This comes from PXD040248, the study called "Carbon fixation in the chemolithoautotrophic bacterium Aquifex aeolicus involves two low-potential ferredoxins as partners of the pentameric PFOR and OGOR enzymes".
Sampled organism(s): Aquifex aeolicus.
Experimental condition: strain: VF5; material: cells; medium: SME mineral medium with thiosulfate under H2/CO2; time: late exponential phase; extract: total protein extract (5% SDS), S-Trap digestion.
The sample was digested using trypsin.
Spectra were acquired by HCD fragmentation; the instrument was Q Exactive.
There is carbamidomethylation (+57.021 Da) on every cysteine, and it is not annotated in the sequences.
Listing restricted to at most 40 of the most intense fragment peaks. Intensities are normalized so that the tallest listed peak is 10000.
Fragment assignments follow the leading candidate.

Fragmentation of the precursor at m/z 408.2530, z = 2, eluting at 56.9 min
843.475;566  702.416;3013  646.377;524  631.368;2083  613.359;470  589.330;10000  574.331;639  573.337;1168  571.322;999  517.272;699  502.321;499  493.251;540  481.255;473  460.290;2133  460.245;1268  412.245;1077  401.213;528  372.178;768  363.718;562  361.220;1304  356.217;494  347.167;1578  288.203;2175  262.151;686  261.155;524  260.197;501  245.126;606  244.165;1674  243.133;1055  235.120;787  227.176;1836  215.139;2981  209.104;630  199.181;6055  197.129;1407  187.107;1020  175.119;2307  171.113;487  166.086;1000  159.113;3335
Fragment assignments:
175.119 → y1 +R
262.151 → y2 +S
361.220 → y3 +V
460.290 → y4 +V
589.330 → y5 +E
702.416 → y6 +L
227.176 → b2 +LL
356.217 → b3 +E
245.126 → y2-NH3
571.322 → y5-H2O
199.181 → a2
159.113 → int. VS-CO
187.107 → int. VS
215.139 → int. LE-CO
243.133 → int. LE
Best hit: LLEVVSR
Probability: 99%
PTMs: none
Formula: C36H66N10O11
Error: +0.2 ppm
Explained intensity: 63%
Backbone bonds with an ion: 6 of 6
Protein match: HDOD domain-containing protein (aq_478, O66775)
Position in protein: 358-364